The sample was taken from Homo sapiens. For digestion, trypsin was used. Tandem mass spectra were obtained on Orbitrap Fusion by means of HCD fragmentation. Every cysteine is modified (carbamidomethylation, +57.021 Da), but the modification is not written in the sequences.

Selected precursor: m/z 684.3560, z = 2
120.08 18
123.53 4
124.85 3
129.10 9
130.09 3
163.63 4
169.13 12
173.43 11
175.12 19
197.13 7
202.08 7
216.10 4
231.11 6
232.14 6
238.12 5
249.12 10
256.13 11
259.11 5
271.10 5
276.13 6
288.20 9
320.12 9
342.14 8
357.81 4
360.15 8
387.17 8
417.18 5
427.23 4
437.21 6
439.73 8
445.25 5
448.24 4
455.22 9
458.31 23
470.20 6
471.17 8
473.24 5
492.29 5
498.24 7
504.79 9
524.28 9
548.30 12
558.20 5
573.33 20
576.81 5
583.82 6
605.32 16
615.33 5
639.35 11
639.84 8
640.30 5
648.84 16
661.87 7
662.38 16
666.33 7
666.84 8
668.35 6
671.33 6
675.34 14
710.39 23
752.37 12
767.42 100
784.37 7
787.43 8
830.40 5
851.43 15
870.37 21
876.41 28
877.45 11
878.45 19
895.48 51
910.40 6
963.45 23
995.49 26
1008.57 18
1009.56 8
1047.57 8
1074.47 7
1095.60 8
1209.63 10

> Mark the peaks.
175.12 y1 +R | 288.20 y2 +L | 458.31 y4 +AV | 573.33 y5 +D | 710.39 y6 +H | 767.42 y7 +G | 895.48 y8 +Q | 448.24 y8++ | 1008.57 y9 +L | 504.79 y9++ | 1095.60 y10 +S | 548.30 y10++ | 576.81 y11++ +G | 1209.63 y12 +G | 605.32 y12++ | 648.84 y13++ +S | 216.10 b3 +ASG | 360.15 b5 +GS | 473.24 b6 +L | 910.40 b10 | 877.45 y8-H2O | 878.45 y8-NH3 | 439.73 y8-NH3++ | 639.84 y13-H2O++ | 342.14 b5-H2O | 455.22 b6-H2O | 640.30 b8-H2O | 675.34 prec-H2O++ | 202.08 int(SGG)

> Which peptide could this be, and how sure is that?
1) ASGGSLQGHDAVLR (99%)

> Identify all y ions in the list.
y1, y2, y4, y5, y6, y7, y8, y9, y10, y11, y12 and y13.

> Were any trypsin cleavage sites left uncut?
Missed cleavages: none.

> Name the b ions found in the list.
b3, b5, b6 and b10.

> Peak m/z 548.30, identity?
m/z 548.30 is y10++: the last 10 residues (SLQGHDAVLR), charge 2+.